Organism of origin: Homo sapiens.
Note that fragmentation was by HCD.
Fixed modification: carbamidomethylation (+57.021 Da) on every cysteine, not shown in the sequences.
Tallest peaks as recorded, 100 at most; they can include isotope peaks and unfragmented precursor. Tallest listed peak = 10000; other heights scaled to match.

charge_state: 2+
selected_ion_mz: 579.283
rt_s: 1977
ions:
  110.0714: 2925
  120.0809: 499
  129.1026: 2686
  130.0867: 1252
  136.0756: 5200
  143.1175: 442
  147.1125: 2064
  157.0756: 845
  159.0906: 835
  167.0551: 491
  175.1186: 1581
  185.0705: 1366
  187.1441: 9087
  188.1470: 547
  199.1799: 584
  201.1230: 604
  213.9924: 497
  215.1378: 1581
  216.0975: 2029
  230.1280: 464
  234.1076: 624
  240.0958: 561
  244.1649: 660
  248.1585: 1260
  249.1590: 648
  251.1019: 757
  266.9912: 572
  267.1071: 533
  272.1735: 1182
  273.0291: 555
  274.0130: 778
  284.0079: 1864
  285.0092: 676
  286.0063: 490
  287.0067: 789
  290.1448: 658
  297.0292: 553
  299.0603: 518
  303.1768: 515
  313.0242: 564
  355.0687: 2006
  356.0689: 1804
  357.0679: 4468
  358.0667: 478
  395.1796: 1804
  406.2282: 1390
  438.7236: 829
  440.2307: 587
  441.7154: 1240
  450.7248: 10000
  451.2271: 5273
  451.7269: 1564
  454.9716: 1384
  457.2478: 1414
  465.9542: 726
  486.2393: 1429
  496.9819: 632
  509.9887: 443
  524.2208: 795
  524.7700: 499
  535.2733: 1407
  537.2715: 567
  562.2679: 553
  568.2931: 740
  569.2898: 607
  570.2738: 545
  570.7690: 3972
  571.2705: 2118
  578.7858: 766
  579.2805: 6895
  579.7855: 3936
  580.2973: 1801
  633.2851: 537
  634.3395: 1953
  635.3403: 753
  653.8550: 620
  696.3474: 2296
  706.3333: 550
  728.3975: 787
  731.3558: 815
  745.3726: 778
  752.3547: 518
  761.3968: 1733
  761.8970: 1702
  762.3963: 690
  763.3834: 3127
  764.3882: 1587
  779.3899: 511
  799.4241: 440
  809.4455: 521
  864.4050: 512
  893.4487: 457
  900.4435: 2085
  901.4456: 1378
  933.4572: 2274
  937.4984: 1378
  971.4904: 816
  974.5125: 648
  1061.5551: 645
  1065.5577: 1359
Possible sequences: {"WAHQ[+0.9840]VEGTTK": 0.99}
Calculated mass: 1156.5513 Da
Intensity explained: 46%
Cleavages seen: 8 of 9
Source protein: TBCC domain-containing protein 1 (TBCCD1, Q9NVR7)
Residues: 283-292
Organism: Homo sapiens
Annotated peaks: y8^2 = 450.7248; parent^2 = 579.2805; y8^2 13C = 451.2271; parent-NH3^2 = 570.7690; parent^2 13C = 579.7855; y7 = 763.3834; imm H = 110.0714; y1-H2O = 129.1026; parent-NH3^2 13C = 571.2705; y8 = 900.4435; y1 = 147.1125; y6 = 634.3395; b3 = 395.1796; y7 13C = 764.3882; y8^2 13C2 = 451.7269; y9^2 = 486.2393; y5 = 535.2733; y4 = 406.2282; y8 13C = 901.4456; y2 = 248.1585; y1-NH3 = 130.0867; y8-H2O^2 = 441.7154; imm W = 159.0906; y9 = 971.4904; b4 = 524.2208; y7-H2O = 745.3726; y6 13C = 635.3403; parent-H2O^2 = 570.2738; a2 = 230.1280